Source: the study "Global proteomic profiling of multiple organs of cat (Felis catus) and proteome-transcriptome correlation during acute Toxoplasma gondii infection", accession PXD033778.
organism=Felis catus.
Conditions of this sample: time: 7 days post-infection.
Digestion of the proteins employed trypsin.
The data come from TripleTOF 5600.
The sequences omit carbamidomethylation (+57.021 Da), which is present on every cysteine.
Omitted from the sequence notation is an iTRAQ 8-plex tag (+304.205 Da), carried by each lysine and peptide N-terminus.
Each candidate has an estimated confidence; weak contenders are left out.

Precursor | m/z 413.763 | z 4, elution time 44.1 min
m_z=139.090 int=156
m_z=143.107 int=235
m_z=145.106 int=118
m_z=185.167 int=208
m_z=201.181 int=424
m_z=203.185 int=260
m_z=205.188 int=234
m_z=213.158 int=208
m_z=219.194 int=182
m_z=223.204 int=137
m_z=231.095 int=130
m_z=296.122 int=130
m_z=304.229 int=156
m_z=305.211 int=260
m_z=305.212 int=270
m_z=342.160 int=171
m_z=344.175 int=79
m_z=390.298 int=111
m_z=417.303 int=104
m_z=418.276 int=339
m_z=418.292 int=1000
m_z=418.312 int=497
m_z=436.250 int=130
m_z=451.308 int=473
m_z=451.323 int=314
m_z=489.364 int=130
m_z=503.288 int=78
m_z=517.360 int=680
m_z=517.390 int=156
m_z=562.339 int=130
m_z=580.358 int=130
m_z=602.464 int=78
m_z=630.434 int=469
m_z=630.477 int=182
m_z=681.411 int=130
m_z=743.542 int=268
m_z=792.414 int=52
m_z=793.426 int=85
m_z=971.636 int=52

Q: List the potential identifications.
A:
  LVILVETEK: near certain, 99%

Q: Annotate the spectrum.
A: 451.323 y1; 580.358 y2; 681.411 y3; 418.292 b1; 517.360 b2; 743.542 b4; 971.636 b6; 793.426 y4-NH3; 503.288 y6-NH3 2+; 390.298 a1; 489.364 a2; 602.464 a3; 305.211 tag ion